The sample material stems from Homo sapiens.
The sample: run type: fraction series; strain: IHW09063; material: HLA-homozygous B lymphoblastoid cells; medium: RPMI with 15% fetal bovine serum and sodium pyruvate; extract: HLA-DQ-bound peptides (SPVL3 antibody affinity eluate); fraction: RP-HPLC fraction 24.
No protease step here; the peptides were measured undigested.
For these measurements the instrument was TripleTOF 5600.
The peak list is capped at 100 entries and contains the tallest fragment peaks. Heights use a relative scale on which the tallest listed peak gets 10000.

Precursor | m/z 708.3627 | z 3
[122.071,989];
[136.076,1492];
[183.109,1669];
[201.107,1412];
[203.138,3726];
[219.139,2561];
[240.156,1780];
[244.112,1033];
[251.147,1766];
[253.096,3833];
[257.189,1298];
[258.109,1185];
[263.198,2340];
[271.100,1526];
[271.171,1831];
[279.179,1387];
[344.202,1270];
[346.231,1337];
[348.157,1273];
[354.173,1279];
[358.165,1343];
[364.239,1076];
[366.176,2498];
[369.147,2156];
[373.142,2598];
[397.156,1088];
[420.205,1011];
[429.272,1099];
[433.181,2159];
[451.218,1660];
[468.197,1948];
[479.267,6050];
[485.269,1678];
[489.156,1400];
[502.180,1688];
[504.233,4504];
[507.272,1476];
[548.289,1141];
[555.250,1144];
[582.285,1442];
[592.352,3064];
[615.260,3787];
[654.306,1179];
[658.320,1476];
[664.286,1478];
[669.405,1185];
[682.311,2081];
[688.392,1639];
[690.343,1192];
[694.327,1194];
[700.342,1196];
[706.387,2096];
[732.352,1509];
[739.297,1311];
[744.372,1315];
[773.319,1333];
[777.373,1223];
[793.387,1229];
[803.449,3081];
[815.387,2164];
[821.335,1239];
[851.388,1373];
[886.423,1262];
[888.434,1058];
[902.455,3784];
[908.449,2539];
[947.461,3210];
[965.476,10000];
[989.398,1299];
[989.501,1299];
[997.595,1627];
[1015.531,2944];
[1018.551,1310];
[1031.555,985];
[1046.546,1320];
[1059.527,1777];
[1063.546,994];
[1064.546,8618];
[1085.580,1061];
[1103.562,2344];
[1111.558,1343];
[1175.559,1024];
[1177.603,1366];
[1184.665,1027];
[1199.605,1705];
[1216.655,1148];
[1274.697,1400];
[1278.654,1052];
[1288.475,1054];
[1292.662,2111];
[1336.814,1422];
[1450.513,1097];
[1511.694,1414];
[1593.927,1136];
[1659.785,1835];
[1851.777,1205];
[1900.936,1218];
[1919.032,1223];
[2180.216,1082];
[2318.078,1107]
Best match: ILHDINSDGVLDEQELEAL 99%
Modified residues: none
Precursor mass error: +11.0 ppm
Intensity explained: 31%
Backbone bonds with an ion: 10 of 18
Protein match: Nucleobindin-1 (NUCB1, Q02818)
Observed mass: 2122.066 Da
Fragment assignments: 203.138: y2, 346.231: b3-H2O, 358.165: int LDE, 364.239: b3, 366.176: int LHD, 373.142: int DEQ, 479.267: b4, 502.180: int DEQE, 592.352: b5, 688.392: b6-H2O, 706.387: b6, 908.449: b8, 947.461: b9-H2O, 965.476: b9, 1046.546: b10-H2O, 1059.527: y9, 1064.546: b10, 1177.603: b11, 1292.662: b12